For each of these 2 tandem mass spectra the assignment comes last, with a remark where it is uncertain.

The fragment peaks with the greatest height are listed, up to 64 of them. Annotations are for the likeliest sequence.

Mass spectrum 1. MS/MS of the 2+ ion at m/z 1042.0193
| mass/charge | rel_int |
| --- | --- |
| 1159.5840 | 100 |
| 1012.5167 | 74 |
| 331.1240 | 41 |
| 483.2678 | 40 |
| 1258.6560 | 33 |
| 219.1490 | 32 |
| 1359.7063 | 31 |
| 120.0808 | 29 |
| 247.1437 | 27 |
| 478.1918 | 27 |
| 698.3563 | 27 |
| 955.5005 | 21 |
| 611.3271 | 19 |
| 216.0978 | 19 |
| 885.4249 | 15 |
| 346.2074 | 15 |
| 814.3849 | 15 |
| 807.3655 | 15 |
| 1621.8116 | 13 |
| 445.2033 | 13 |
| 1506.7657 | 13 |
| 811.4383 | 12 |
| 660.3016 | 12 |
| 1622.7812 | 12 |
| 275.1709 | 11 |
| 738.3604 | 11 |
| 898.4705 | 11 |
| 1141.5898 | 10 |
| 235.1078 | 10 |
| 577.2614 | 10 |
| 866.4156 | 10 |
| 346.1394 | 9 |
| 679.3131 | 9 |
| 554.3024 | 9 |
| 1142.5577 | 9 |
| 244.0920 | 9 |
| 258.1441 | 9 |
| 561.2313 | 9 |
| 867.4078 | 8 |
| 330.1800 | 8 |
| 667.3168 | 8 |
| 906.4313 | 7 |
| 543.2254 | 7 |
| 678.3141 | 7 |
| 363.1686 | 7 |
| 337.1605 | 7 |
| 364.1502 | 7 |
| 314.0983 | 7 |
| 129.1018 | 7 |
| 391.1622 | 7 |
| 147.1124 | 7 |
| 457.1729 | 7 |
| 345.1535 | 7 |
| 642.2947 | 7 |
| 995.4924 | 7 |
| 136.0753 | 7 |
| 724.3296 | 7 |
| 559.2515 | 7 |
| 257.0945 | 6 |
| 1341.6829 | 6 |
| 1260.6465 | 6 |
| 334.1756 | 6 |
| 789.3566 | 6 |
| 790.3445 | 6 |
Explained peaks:
  147.1124 y1 +K
  275.1709 y2 +Q
  346.2074 y3 +A
  483.2678 y4 +H
  554.3024 y5 +A
  611.3271 y6 +G
  698.3563 y7 +S
  811.4383 y8 +L
  898.4705 y9 +S
  955.5005 y10 +G
  1012.5167 y11 +G
  1159.5840 y12 +F
  1258.6560 y13 +V
  1359.7063 y14 +T
  1506.7657 y15 +F
  247.1437 b2 +VF
  334.1756 b3 +S
  577.2614 b5 +QD
  724.3296 b6 +F
  129.1018 y1-H2O
  258.1441 y2-NH3
  995.4924 y11-NH3
  1142.5577 y12-NH3
  1341.6829 y14-H2O
  866.4156 y17-H2O^2
  445.2033 b4-NH3
  559.2515 b5-H2O
  807.3655 b7-H2O
  906.4313 b8-H2O
  219.1490 a2
  216.0978 SQ internal
  235.1078 FS internal
  244.0920 QD internal
  331.1240 SQD internal
  337.1605 HAQ internal
  345.1535 FSQ-H2O internal
  346.1394 DFT-H2O internal
  363.1686 FSQ internal
  364.1502 DFT internal
  391.1622 QDF internal
  478.1918 FSQD internal
  120.0808 imm. F
Top hit: VFSQDFTVFGGSLSGAHAQK, probability 99%

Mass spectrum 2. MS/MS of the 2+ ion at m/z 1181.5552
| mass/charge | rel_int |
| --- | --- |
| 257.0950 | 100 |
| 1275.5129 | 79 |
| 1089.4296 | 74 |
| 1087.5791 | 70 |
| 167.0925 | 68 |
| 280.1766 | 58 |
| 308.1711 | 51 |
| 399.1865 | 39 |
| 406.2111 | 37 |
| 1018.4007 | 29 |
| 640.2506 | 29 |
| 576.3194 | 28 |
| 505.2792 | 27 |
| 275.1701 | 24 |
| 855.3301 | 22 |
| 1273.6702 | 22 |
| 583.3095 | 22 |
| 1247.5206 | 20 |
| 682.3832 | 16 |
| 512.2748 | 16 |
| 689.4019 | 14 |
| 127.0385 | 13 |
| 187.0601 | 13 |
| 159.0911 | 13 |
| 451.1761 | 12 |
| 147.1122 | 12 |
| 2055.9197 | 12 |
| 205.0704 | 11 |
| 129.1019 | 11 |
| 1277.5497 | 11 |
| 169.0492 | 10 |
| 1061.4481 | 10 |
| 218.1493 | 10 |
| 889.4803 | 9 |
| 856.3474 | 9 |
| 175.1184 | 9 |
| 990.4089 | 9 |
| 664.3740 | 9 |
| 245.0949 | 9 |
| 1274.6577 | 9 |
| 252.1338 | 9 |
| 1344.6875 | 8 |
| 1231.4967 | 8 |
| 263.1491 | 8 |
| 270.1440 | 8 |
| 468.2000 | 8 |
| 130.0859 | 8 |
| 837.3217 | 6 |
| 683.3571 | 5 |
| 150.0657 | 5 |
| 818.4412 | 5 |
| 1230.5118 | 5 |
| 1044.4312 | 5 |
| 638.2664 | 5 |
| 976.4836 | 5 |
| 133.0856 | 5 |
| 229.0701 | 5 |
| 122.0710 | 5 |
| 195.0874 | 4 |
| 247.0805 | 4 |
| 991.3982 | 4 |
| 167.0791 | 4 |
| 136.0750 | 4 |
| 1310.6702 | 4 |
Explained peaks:
  147.1122 y1 +K
  218.1493 y2 +A
  275.1701 y3 +G
  406.2111 y4 +M
  505.2792 y5 +V
  576.3194 y6 +A
  689.4019 y7 +I
  818.4412 y8 +E
  889.4803 y9 +A
  1087.5791 y11 +PT
  1273.6702 y12 +W
  1344.6875 y13 +A
  195.0874 b1 +(+57.02)-H
  308.1711 b2 +L
  468.2000 b3 +C(+57.02)
  640.2506 b5 +GD
  855.3301 b7 +TN
  1018.4007 b8 +Y
  1089.4296 b9 +A
  1275.5129 b10 +W
  638.2664 b10^2
  129.1019 y1-H2O
  130.0859 y1-NH3
  837.3217 b7-H2O
  167.0925 a1
  280.1766 a2
  990.4089 a8
  1061.4481 a9
  1247.5206 a10
  252.1338 PTA-H2O internal
  270.1440 PTA internal
  399.1865 PTAE internal
  583.3095 PTAEIA internal
  136.0750 imm. Y
  159.0911 imm. W
Top hit: (+57.02)-HLC(+57.02)GDTNYAWPTAEIAVMGAK, probability 50% or H(+57.02)LC(+57.02)GDTNYAWPTAEIAVMGAK, probability 35%

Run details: The biological source of the sample is Homo sapiens. Sample conditions: strain: Flp-In 293 T-REx; material: cells; genotype: BirA*-GR3KR SUMOylation-deficient glucocorticoid receptor (K277,293,703R), tetracycline-inducible; treatment: vehicle (ethanol); time: 6 h; extract: Strep-Tactin biotin pull-down. The digest was prepared with trypsin. Acquisition: HCD on LTQ Orbitrap Elite.